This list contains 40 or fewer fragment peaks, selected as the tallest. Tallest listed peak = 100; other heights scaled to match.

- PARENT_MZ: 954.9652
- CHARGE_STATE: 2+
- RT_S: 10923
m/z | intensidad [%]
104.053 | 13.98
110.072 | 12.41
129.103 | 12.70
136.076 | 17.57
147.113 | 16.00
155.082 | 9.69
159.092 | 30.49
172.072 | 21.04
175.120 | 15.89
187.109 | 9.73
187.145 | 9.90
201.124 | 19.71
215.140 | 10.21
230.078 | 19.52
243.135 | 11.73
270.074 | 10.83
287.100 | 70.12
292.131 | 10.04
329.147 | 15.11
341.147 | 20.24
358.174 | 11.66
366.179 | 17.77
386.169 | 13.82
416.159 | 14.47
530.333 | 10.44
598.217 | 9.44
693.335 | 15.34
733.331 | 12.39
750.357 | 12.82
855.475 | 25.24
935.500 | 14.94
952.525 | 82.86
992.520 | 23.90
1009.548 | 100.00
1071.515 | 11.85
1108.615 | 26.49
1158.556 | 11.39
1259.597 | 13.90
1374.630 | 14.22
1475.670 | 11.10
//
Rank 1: GNDVNDWVGPPNNNGVIK - 0.99
Modified residues: none | Formula: C82H125N25O28 | Error: +1.7 ppm | Explained intensity: 69% | Bonds covered: 9 of 17 | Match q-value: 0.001 | Precursor neutral mass: 1907.916 Da | Cleavage: one end was not made by the enzyme | Order not fixed by the main ion series: G1-N2, N5-W7, P11-N13, N14-I17
Annotation:
147.113 → y1
530.333 → y5
855.475 → y8
952.525 → y9
1009.548 → y10
1108.615 → y11
172.072 → b2
287.100 → b3
386.169 → b4
129.103 → y1-H2O
935.500 → y9-NH3
992.520 → y10-NH3
270.074 → b3-NH3
598.217 → b6-NH3
358.174 → a4
155.082 → internal-GP
230.078 → internal-ND
329.147 → internal-NDV
366.179 → internal-GPPN
416.159 → internal-NDW
159.092 → immonium W

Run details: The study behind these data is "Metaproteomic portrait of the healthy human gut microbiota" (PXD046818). Fecal samples from existing datasets; LC-MS/MS data-dependent label-free acquisition on Orbitrap instruments, no subcellular or offline peptide fractionation; preparation per original studies. Sample conditions: organism: human gut metagenome; material: feces; clinical group: healthy. Proteins were proteolysed with trypsin. How were the spectra acquired? On orbitrap, using HCD.